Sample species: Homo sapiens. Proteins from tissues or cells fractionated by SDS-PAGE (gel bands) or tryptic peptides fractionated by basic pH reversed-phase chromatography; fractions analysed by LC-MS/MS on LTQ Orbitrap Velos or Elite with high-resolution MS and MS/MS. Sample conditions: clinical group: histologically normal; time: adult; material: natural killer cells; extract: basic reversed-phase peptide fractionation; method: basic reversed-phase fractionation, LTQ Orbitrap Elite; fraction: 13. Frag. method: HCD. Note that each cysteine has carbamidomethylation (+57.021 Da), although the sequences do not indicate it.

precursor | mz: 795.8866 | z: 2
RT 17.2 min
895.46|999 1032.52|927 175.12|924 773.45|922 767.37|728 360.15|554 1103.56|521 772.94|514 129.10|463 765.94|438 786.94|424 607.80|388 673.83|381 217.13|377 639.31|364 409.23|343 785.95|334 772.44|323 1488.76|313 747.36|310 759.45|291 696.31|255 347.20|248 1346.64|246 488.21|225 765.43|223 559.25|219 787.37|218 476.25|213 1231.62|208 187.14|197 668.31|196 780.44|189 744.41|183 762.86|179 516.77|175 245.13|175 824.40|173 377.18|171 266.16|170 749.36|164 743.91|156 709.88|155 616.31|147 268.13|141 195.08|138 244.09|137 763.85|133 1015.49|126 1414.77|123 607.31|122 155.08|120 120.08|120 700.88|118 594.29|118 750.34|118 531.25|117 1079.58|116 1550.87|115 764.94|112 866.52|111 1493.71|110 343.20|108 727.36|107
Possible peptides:
1. PFDQAHKQYETAR, 99%
Modifications: none
Chemical formula: C70H103N21O22
Theoretical neutral mass: 1589.7587 Da
Error: -0.0 ppm
Intensity explained: 58%
Source protein: THO complex subunit 5 (THOC5, Q13769)
Residues: 250-262
Order not shown by the fragments: T11-A12
Peaks accounted for:
120.08,immonium F
175.12,y1+
217.13,a2+
244.09,internal DQ
245.13,b2+
266.16,internal HK
347.20,y3+
360.15,b3+
476.25,y4+
488.21,b4+
516.77,y8++
531.25,a5+
559.25,b5+
607.31,y10-H2O++
607.80,y10-NH3++
616.31,y10++
639.31,y5+
668.31,a6+
673.83,y11++
696.31,b6+
747.36,y12++
749.36,y6-H2O+
750.34,y6-NH3+
767.37,y6+
787.37,parent-NH3++
824.40,b7+
895.46,y7+
1015.49,y8-NH3+
1032.52,y8+
1103.56,y9+
1231.62,y10+
1346.64,y11+
1493.71,y12+